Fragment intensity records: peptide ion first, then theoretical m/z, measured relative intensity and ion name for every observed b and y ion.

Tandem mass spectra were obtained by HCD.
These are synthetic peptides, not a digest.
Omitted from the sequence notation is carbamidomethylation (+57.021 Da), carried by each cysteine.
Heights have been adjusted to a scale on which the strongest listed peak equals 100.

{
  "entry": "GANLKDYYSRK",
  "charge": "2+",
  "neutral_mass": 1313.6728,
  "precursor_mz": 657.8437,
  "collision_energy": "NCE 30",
  "peaks": {"129.066": [4.0, "b(2)"],"147.113": [11.0, "y(1)"],"303.214": [4.0, "y(2)"],"390.246": [14.0, "y(3)"],"480.251": [6.0, "y(7) 2+"],"484.288": [15.0, "b(5)"],"536.793": [8.0, "y(8) 2+"],"553.309": [22.0, "y(4)"],"584.791": [7.0, "b(10) 2+"],"593.814": [63.0, "y(9) 2+"],"599.315": [11.0, "b(6)"],"629.333": [34.0, "y(10) 2+"],"716.373": [48.0, "y(5)"],"831.400": [100.0, "y(6)"],"1186.621": [13.0, "y(9)"]}
}

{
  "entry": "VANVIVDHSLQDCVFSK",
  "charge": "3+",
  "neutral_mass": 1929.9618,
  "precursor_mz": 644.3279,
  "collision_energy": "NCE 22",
  "peaks": {"147.113": [2.0, "y(1)"],"171.113": [30.0, "b(2)"],"234.145": [2.0, "y(2)"],"285.156": [25.0, "b(3)"],"381.213": [3.0, "y(3)"],"384.224": [19.0, "b(4)"],"442.203": [2.0, "y(7) 2+"],"480.282": [2.0, "y(4)"],"497.308": [6.0, "b(5)"],"524.793": [3.0, "b(10) 2+"],"588.822": [2.0, "b(11) 2+"],"596.377": [1.0, "b(6)"],"610.790": [4.0, "y(10) 2+"],"640.312": [4.0, "y(5)"],"668.304": [8.0, "y(11) 2+"],"717.838": [36.0, "y(12) 2+"],"755.339": [6.0, "y(6)"],"774.380": [98.0, "y(13) 2+"],"775.885": [11.0, "b(14) 2+"],"823.914": [31.0, "y(14) 2+"],"849.419": [2.0, "b(15) 2+"],"880.935": [100.0, "y(15) 2+"],"883.398": [6.0, "y(7)"],"916.454": [28.0, "y(16) 2+"],"1083.514": [2.0, "y(9)"]}
}

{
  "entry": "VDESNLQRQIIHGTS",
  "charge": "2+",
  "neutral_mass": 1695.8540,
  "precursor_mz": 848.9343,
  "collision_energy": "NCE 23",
  "peaks": {"401.178": [62.0, "y(4)"],"514.262": [18.0, "y(5)"],"535.765": [3.0, "b(9) 2+"],"592.307": [5.0, "b(10) 2+"],"677.365": [9.0, "y(12) 2+"],"717.378": [100.0, "b(12) 2+"],"741.887": [54.0, "y(13) 2+"],"745.889": [33.0, "b(13) 2+"],"755.405": [3.0, "y(7)"],"786.363": [3.0, "b(7)"],"796.413": [63.0, "b(14) 2+"],"911.506": [4.0, "y(8)"],"1039.564": [4.0, "y(9)"],"1070.522": [3.0, "b(9)"],"1183.607": [16.0, "b(10)"],"1296.691": [48.0, "b(11)"]}
}

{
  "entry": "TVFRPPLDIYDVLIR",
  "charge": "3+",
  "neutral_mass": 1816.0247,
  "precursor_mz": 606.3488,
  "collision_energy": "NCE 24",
  "peaks": {"175.119": [1.0, "y(1)"],"201.123": [21.0, "b(2)"],"288.203": [3.0, "y(2)"],"301.176": [1.0, "b(5) 2+"],"389.727": [3.0, "y(6) 2+"],"401.287": [5.0, "y(3)"],"463.758": [3.0, "b(8) 2+"],"500.355": [8.0, "y(4)"],"504.293": [3.0, "b(4)"],"520.300": [4.0, "b(9) 2+"],"601.832": [1.0, "b(10) 2+"],"615.382": [18.0, "y(5)"],"657.377": [3.0, "y(11) 2+"],"659.346": [2.0, "b(11) 2+"],"735.427": [3.0, "y(12) 2+"],"778.446": [19.0, "y(6)"],"808.962": [100.0, "y(13) 2+"],"811.482": [2.0, "b(7)"],"858.496": [3.0, "y(14) 2+"],"891.530": [3.0, "y(7)"],"926.509": [15.0, "b(8)"],"1006.557": [3.0, "y(8)"],"1039.594": [7.0, "b(9)"]}
}

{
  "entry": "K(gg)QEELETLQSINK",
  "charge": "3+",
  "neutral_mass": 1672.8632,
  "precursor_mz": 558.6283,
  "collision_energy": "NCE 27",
  "peaks": {"147.113": [9.0, "y(1)"],"261.156": [28.0, "y(2)"],"295.169": [5.0, "y(5) 2+"],"315.148": [3.0, "b(4) 2+"],"351.711": [9.0, "y(6) 2+"],"371.204": [7.0, "b(2)"],"371.690": [3.0, "b(5) 2+"],"374.240": [10.0, "y(3)"],"402.235": [8.0, "y(7) 2+"],"436.211": [6.0, "b(6) 2+"],"461.272": [50.0, "y(4)"],"486.735": [15.0, "b(7) 2+"],"500.246": [10.0, "b(3)"],"543.277": [2.0, "b(8) 2+"],"589.330": [100.0, "y(5)"],"629.289": [60.0, "b(4)"],"650.823": [4.0, "b(10) 2+"],"702.414": [41.0, "y(6)"],"707.365": [3.0, "b(11) 2+"],"716.370": [1.0, "y(12) 2+"],"742.373": [54.0, "b(5)"],"803.462": [71.0, "y(7)"],"871.416": [37.0, "b(6)"],"932.505": [20.0, "y(8)"],"972.463": [34.0, "b(7)"],"1085.547": [7.0, "b(8)"]}
}

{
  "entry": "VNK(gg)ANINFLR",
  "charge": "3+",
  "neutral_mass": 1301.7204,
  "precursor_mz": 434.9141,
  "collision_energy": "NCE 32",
  "peaks": {"175.119": [46.0, "y(1)"],"214.119": [11.0, "b(2)"],"288.203": [23.0, "y(2)"],"434.735": [13.0, "b(7) 2+"],"435.271": [82.0, "y(3)"],"456.257": [7.0, "b(3)"],"527.294": [9.0, "b(4)"],"545.312": [4.0, "y(8) 2+"],"549.314": [100.0, "y(4)"],"641.337": [16.0, "b(5)"],"662.398": [20.0, "y(5)"],"754.421": [6.0, "b(6)"],"776.441": [18.0, "y(6)"],"847.478": [29.0, "y(7)"]}
}

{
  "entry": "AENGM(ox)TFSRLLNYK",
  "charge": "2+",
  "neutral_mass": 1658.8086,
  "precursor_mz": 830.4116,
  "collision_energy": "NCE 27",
  "peaks": {"147.113": [38.0, "y(1)"],"201.087": [11.0, "b(2)"],"310.176": [51.0, "y(2)"],"424.219": [61.0, "y(3)"],"537.303": [12.0, "y(4)"],"562.264": [6.0, "b(10) 2+"],"650.387": [7.0, "y(5)"],"673.350": [22.0, "y(11) 2+"],"675.827": [32.0, "b(12) 2+"],"730.372": [100.0, "y(12) 2+"],"757.359": [28.0, "b(13) 2+"],"794.893": [12.0, "y(13) 2+"],"806.488": [10.0, "y(6)"],"893.520": [24.0, "y(7)"],"1040.589": [21.0, "y(8)"],"1141.636": [26.0, "y(9)"],"1236.604": [48.0, "b(11)"],"1350.647": [43.0, "b(12)"]}
}